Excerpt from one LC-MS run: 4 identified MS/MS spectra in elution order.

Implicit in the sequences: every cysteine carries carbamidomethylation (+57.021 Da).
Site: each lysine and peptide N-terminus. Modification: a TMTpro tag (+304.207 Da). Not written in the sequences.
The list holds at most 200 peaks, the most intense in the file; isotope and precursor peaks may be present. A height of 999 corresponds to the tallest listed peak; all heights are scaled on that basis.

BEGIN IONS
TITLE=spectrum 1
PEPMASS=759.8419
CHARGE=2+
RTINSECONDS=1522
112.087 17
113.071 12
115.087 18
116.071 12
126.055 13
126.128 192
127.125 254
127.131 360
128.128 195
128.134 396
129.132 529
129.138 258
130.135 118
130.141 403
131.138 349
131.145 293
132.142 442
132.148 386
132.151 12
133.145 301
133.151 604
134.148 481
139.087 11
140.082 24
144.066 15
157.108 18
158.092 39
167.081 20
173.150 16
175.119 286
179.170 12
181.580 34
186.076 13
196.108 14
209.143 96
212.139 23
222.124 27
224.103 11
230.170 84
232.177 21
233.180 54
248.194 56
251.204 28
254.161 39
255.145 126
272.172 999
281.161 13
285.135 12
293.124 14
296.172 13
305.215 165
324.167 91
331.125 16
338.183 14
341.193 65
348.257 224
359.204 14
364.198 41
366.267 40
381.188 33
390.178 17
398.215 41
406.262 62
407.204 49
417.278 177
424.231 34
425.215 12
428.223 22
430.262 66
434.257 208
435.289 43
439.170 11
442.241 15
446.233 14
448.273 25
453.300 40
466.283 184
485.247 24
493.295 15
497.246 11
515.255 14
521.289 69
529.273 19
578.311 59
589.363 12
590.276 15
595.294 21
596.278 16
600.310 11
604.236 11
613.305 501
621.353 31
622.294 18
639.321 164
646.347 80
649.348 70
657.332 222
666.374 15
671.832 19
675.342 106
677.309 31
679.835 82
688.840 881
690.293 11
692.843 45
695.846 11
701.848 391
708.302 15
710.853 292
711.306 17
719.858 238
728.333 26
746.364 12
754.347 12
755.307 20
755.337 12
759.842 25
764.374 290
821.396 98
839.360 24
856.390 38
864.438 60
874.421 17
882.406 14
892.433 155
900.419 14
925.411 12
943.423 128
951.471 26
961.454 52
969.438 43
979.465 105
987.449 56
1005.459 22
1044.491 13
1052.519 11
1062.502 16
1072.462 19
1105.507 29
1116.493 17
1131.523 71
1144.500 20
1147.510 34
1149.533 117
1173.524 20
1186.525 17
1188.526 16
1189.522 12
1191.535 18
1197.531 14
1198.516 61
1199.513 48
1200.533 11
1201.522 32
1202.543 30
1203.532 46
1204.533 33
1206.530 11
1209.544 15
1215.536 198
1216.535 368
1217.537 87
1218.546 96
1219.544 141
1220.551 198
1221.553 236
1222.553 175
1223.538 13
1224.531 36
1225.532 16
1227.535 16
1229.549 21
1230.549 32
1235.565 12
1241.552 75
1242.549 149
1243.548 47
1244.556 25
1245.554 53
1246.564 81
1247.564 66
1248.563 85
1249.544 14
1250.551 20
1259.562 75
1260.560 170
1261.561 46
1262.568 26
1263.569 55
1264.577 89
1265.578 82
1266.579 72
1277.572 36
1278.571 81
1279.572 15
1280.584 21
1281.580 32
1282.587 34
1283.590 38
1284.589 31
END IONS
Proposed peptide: ESGADGASTS(ph)PR - 0.99
Source protein: Transcriptional adapter 3 (TADA3, O75528)
Order not fixed by the main ion series: none
Labelled peaks: 175.119 is y1; 272.172 is y2; 439.170 is y3; 755.307 is y7; 434.257 is b1; 521.289 is b2; 578.311 is b3; 649.348 is b4; 764.374 is b5; 821.396 is b6; 892.433 is b7; 979.465 is b8; 157.108 is y1-H2O; 158.092 is y1-NH3; 254.161 is y2-H2O; 255.145 is y2-NH3; 341.193 is y3-H3PO4; 442.241 is y4-H3PO4; 529.273 is y5-H3PO4; 600.310 is y6-H3PO4; 657.332 is y7-H3PO4; 900.419 is y10-H3PO4; 987.449 is y11-H3PO4; 746.364 is b5-H2O; 874.421 is b7-H2O; 961.454 is b8-H2O; 1062.502 is b9-H2O; 1149.533 is b10-H3PO4; 406.262 is a1; 493.295 is a2; 621.353 is a4; 864.438 is a7; 951.471 is a8; 710.853 is parent-H3PO4^2+; 759.842 is parent^2+; 331.125 is internal SGAD; 112.087 is imm. R-NH3; 305.215 is intact tag; 126.128 is reporter ion; 127.125 is reporter ion; 127.131 is reporter ion; 128.128 is reporter ion; 128.134 is reporter ion; 129.132 is reporter ion; 129.138 is reporter ion; 130.135 is reporter ion; 130.141 is reporter ion; 131.138 is reporter ion; 131.145 is reporter ion; 132.142 is reporter ion; 132.148 is reporter ion; 132.151 is reporter ion; 133.145 is reporter ion; 133.151 is reporter ion; 134.148 is reporter ion

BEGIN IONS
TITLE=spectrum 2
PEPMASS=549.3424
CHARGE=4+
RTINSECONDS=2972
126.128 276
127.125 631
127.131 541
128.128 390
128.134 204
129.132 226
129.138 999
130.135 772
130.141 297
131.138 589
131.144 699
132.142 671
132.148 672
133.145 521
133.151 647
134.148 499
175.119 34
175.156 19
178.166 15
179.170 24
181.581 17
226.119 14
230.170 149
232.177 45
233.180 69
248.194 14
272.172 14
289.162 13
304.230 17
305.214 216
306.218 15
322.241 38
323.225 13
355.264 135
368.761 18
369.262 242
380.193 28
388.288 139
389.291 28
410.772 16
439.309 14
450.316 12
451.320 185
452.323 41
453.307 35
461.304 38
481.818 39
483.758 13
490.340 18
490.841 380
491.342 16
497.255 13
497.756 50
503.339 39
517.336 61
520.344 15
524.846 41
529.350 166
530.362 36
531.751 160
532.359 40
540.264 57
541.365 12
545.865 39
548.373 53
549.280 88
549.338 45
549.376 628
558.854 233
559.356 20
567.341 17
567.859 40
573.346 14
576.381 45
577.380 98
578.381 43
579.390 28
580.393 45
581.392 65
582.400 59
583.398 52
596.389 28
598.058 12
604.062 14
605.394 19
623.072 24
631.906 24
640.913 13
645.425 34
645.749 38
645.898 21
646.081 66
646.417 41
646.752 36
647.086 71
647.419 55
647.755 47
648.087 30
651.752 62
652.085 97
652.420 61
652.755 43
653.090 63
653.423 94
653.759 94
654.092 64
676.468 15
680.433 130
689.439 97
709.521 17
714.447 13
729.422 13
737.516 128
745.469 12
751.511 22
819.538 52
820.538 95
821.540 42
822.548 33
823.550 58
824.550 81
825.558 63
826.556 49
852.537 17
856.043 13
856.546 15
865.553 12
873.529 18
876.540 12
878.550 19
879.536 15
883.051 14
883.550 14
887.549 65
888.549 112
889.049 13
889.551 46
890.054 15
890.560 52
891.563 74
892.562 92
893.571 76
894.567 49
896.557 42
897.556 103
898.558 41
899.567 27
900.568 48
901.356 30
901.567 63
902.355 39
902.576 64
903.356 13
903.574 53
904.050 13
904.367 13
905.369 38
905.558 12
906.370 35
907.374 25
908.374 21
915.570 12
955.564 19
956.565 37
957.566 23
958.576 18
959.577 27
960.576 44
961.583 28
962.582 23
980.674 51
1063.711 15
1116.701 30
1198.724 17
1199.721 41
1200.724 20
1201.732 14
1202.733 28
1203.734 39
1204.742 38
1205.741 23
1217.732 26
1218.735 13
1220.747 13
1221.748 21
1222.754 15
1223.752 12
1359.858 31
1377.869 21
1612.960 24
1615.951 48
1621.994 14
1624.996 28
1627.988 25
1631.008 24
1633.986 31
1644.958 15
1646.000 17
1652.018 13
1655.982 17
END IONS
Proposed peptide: KPAGAT(ph)PKK - 0.99
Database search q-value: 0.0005
Source protein: Histone H1.5 (H1-5, P16401)
Order not fixed by the main ion series: P2-A3, P7-K8
Labelled peaks: 451.320 is y1; 980.674 is y3; 490.841 is y3^2+; 729.422 is y8^2+; 737.516 is b1; 369.262 is b1^2+; 453.307 is b3^2+; 481.818 is b4^2+; 517.336 is b5^2+; 1063.711 is y4-H3PO4; 532.359 is y4-H3PO4^2+; 596.389 is y6-H3PO4^2+; 631.906 is y7-H3PO4^2+; 1359.858 is y8-H3PO4; 680.433 is y8-H3PO4^2+; 1116.701 is b6-H3PO4; 558.854 is b6-H3PO4^2+; 709.521 is a1; 524.846 is parent-H3PO4^4+; 549.338 is parent^4+; 226.119 is internal PAG; 305.214 is intact tag; 126.128 is reporter ion; 127.125 is reporter ion; 127.131 is reporter ion; 128.128 is reporter ion; 128.134 is reporter ion; 129.132 is reporter ion; 129.138 is reporter ion; 130.135 is reporter ion; 130.141 is reporter ion; 131.138 is reporter ion; 131.144 is reporter ion; 132.142 is reporter ion; 132.148 is reporter ion; 133.145 is reporter ion; 133.151 is reporter ion; 134.148 is reporter ion; 306.218 is intact tag iso1; 452.323 is y1 iso1; 491.342 is y3^2+ iso1; 559.356 is b6-H3PO4^2+ iso1

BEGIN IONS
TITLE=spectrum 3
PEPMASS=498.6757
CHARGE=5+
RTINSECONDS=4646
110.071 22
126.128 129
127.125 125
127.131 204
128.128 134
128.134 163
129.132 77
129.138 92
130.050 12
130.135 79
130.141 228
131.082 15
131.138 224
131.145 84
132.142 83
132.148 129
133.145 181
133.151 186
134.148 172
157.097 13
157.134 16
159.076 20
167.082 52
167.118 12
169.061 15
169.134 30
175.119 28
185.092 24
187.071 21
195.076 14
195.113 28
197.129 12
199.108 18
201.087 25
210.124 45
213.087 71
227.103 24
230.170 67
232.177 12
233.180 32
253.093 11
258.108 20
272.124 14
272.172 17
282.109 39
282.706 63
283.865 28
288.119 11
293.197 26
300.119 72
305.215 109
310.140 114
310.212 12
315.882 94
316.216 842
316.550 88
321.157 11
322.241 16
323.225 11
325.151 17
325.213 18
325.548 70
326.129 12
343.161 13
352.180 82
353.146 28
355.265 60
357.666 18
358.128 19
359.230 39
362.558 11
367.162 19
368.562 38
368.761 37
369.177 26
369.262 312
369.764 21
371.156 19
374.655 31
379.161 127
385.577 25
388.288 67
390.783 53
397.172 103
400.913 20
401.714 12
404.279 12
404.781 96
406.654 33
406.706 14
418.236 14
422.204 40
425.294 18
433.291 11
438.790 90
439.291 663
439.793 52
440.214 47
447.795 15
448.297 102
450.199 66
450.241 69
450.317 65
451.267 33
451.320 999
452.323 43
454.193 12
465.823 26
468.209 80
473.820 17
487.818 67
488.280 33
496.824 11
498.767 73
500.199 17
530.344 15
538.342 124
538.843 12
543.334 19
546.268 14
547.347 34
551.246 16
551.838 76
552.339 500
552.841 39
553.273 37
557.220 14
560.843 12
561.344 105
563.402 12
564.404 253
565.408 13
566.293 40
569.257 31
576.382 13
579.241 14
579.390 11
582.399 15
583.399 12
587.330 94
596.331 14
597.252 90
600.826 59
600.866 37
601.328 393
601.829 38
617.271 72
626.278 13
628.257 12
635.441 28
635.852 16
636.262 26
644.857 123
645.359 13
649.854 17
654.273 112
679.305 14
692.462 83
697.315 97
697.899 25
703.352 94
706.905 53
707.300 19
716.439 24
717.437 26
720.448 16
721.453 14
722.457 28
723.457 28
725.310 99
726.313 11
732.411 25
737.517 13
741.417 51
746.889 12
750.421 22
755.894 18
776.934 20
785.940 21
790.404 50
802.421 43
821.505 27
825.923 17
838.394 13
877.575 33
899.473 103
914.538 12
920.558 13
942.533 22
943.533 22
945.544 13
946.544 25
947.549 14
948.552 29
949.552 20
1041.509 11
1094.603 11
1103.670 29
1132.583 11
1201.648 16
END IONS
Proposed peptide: KAS(ph)PEPPDSAEGALK - 0.99
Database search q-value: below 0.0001
Source protein: Probable E3 ubiquitin-protein ligase IRF2BPL (IRF2BPL, Q9H1B7)
Order not fixed by the main ion series: P4-E5, S9-A10
Labelled peaks: 451.320 is y1; 564.404 is y2; 282.706 is y2^2+; 635.441 is y3; 692.462 is y4; 821.505 is y5; 1094.603 is y8; 596.331 is y9^2+; 644.857 is y10^2+; 737.517 is b1; 369.262 is b1^2+; 404.781 is b2^2+; 488.280 is b3^2+; 1201.648 is b5; 601.328 is b5^2+; 649.854 is b6^2+; 755.894 is b8^2+; 587.330 is y9-H2O^2+; 635.852 is y10-H2O^2+; 877.575 is b3-H3PO4; 439.291 is b3-H3PO4^2+; 487.818 is b4-H3PO4^2+; 1103.670 is b5-H3PO4; 552.339 is b5-H3PO4^2+; 600.866 is b6-H3PO4^2+; 706.905 is b8-H3PO4^2+; 746.889 is b8-H2O^2+; 750.421 is b9-H3PO4^2+; 790.404 is b9-H2O^2+; 785.940 is b10-H3PO4^2+; 825.923 is b10-H2O^2+; 131.082 is internal SA-CO; 159.076 is internal SA; 167.118 is internal PP-CO; 169.061 is internal EG-H2O; 185.092 is internal PD-CO; 187.071 is internal EG; 195.113 is internal PP; 199.108 is internal PE-CO; 201.087 is internal AE; 213.087 is internal PD; 227.103 is internal PE; 258.108 is internal AEG; 282.109 is internal PDS-H2O; 288.119 is internal SAE; 300.119 is internal PDS; 310.140 is internal PPD; 371.156 is internal PDSA; 397.172 is internal PPDS; 468.209 is internal PPDSA; 500.199 is internal PDSAE; 557.220 is internal PDSAEG; 597.252 is internal PPDSAE; 305.215 is intact tag; 126.128 is reporter ion; 127.125 is reporter ion; 127.131 is reporter ion; 128.128 is reporter ion; 128.134 is reporter ion; 129.132 is reporter ion; 129.138 is reporter ion; 130.135 is reporter ion; 130.141 is reporter ion; 131.138 is reporter ion; 131.145 is reporter ion; 132.142 is reporter ion; 132.148 is reporter ion; 133.145 is reporter ion; 133.151 is reporter ion; 134.148 is reporter ion; 369.764 is b1^2+ iso1; 439.793 is b3-H3PO4^2+ iso1; 452.323 is y1 iso1; 552.841 is b5-H3PO4^2+ iso1; 565.408 is y2 iso1; 601.829 is b5^2+ iso1; 645.359 is y10^2+ iso1

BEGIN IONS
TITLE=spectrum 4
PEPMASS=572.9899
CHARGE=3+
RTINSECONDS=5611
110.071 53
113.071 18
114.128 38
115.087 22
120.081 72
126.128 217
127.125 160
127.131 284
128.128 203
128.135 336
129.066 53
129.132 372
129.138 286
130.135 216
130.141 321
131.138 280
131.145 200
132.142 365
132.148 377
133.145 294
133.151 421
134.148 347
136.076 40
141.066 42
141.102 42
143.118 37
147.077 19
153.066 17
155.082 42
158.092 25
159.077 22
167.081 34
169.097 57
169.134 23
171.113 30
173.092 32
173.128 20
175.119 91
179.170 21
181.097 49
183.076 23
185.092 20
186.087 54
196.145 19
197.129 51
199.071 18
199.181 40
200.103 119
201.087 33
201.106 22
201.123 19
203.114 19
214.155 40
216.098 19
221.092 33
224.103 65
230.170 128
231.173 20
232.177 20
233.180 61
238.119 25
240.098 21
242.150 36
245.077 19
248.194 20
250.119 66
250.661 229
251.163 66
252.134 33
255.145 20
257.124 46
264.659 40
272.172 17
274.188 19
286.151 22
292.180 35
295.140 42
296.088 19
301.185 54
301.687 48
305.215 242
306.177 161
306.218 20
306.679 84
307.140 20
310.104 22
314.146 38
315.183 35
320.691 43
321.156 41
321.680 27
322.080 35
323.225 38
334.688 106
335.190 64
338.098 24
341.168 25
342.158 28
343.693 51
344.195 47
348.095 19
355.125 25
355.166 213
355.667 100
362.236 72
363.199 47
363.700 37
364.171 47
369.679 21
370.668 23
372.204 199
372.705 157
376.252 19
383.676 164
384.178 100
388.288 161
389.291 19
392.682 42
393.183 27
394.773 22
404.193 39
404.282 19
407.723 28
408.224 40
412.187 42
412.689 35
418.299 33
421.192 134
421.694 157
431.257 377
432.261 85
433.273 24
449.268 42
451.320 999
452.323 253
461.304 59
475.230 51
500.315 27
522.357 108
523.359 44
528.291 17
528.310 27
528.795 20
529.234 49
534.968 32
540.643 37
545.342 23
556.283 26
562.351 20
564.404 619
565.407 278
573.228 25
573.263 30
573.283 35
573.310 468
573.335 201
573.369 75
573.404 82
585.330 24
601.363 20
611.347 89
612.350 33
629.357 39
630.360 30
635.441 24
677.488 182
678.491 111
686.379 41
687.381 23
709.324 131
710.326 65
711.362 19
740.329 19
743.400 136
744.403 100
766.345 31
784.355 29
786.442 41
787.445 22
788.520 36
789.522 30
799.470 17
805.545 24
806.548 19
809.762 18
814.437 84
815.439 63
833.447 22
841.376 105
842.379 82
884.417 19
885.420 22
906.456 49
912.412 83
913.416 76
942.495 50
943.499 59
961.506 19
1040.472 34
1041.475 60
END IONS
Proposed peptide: GS(ph)PTGGAQLLK - 0.99
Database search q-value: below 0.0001
Source protein: Ribosomal RNA processing protein 1 homolog B (RRP1B, Q14684)
Order not fixed by the main ion series: P3-G5
Labelled peaks: 451.320 is y1; 564.404 is y2; 677.488 is y3; 805.545 is y4; 362.236 is b1; 529.234 is b2; 784.355 is b5; 841.376 is b6; 912.412 is b7; 1040.472 is b8; 788.520 is y4-NH3; 431.257 is b2-H3PO4; 528.310 is b3-H3PO4; 629.357 is b4-H3PO4; 709.324 is b4-H2O; 686.379 is b5-H3PO4; 766.345 is b5-H2O; 743.400 is b6-H3PO4; 814.437 is b7-H3PO4; 942.495 is b8-H3PO4; 884.417 is a7; 186.087 is internal GGA; 216.098 is internal TGG; 257.124 is internal GAQ; 314.146 is internal GGAQ; 305.215 is intact tag; 126.128 is reporter ion; 127.125 is reporter ion; 127.131 is reporter ion; 128.128 is reporter ion; 128.135 is reporter ion; 129.132 is reporter ion; 129.138 is reporter ion; 130.135 is reporter ion; 130.141 is reporter ion; 131.138 is reporter ion; 131.145 is reporter ion; 132.142 is reporter ion; 132.148 is reporter ion; 133.145 is reporter ion; 133.151 is reporter ion; 134.148 is reporter ion; 306.218 is intact tag iso1; 432.261 is b2-H3PO4 iso1; 452.323 is y1 iso1; 565.407 is y2 iso1; 630.360 is b4-H3PO4 iso1; 678.491 is y3 iso1; 687.381 is b5-H3PO4 iso1; 710.326 is b4-H2O iso1; 744.403 is b6-H3PO4 iso1; 789.522 is y4-NH3 iso1; 806.548 is y4 iso1; 815.439 is b7-H3PO4 iso1; 842.379 is b6 iso1; 913.416 is b7 iso1; 943.499 is b8-H3PO4 iso1

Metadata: Source organism: Homo sapiens. Organoids were sonicated and digested with trypsin on S-Traps, then labelled in five TMTpro 16-plexes with a pooled reference channel. Peptides were split for high-pH reverse-phase fractionation (8 fractions) and Fe-NTA phosphopeptide enrichment (5 fractions), then analysed on an Orbitrap Fusion Lumos. Sample conditions: material: cortical organoids. The digesting enzyme was trypsin. MS/MS on Orbitrap Fusion Lumos, fragmentation by HCD.